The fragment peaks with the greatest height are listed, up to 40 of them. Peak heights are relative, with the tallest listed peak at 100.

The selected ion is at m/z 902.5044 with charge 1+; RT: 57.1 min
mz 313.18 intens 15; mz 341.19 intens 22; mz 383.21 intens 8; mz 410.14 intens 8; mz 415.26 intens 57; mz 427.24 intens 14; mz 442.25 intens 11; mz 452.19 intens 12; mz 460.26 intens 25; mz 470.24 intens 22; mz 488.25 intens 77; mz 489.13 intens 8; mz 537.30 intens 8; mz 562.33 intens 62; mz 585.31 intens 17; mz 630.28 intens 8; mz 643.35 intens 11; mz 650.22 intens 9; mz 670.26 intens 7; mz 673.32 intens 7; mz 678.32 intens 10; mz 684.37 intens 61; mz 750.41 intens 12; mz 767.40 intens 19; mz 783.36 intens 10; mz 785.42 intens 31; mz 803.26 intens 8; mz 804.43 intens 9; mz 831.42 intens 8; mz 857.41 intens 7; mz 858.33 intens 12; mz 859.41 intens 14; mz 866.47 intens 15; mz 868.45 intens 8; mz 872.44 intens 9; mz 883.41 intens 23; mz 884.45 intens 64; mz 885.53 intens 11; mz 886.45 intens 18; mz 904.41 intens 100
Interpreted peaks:
- 415.26: y4+
- 562.33: y5+ +F
- 341.19: b4+
- 488.25: b5+ +F
- 585.31: b6+ +P
- 684.37: b7+ +V
- 785.42: b8+ +T
- 470.24: b5-H2O+
- 767.40: b8-H2O+
- 313.18: a4+
- 460.26: a5+
Peptide candidates:
1. SPGVFPVTV (confidence 99%)
Modifications: none
Calculated mass: 901.4909 Da
Precursor mass error: +6.9 ppm
Share of listed intensity explained: 48%
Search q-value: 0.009
Taxon: Homo sapiens
Measured neutral mass: 901.497 Da
Order taken from the database: S1-V4

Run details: Sampled organism(s): Homo sapiens. Experimental condition: material: pancreatic islets; clinical group: non-diabetic donor; treatment: none (untreated); extract: HLA class I-bound peptides (W6/32 immunoprecipitation). Note that the peptides were measured with no protease digestion. Instrument used: timsTOF SCP.